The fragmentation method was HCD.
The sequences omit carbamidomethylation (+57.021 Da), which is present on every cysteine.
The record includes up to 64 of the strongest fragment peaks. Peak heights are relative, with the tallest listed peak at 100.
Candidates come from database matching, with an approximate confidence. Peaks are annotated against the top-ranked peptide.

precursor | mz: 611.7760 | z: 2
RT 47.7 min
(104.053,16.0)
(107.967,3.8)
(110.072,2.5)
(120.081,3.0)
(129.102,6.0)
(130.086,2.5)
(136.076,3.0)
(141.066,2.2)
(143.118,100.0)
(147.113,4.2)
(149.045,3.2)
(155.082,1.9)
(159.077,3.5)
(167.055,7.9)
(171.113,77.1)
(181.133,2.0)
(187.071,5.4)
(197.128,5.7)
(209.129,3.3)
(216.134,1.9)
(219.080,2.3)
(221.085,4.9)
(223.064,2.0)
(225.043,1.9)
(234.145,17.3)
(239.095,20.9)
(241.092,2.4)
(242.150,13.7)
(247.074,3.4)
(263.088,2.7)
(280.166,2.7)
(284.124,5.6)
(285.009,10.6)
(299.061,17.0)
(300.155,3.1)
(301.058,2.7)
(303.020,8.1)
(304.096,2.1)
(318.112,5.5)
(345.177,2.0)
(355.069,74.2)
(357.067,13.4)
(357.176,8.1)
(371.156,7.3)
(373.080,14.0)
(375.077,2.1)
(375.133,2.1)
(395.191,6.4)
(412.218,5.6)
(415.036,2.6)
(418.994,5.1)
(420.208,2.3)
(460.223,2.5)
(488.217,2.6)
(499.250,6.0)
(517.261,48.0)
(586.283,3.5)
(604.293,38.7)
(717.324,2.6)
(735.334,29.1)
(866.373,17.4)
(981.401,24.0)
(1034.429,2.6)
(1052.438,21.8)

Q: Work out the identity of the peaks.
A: 147.113 y1; 234.145 y2; 420.208 y4; 517.261 y5; 604.293 y6; 735.334 y7; 866.373 y8; 981.401 y9; 1052.438 y10; 171.113 b2; 242.150 b3; 357.176 b4; 488.217 b5; 129.102 y1-18; 130.086 y1-17; 216.134 y2-18; 345.177 y3-18; 499.250 y5-18; 586.283 y6-18; 717.324 y7-18; 1034.429 y10-18; 143.118 a2; 460.223 a5; 155.082 internal PG; 159.077 internal AD-28; 187.071 internal AD; 219.080 internal MS; 247.074 internal DM; 263.088 internal MM; 284.124 internal PGE; 300.155 internal LAD; 318.112 internal ADM; 371.156 internal SPGE; 104.053 imm M

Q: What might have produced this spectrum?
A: GLADMMSPGESK
Confidence: secure, 99%

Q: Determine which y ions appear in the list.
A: y1, y2, y4, y5, y6, y7, y8, y9 and y10.

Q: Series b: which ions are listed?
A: b2, b3, b4 and b5.

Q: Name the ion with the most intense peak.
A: m/z 143.118: a2, the first 2 residues (GL), charge 1+, minus CO.

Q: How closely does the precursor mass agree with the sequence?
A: Theoretical m/z = 611.7758, thus error = +0.4 ppm.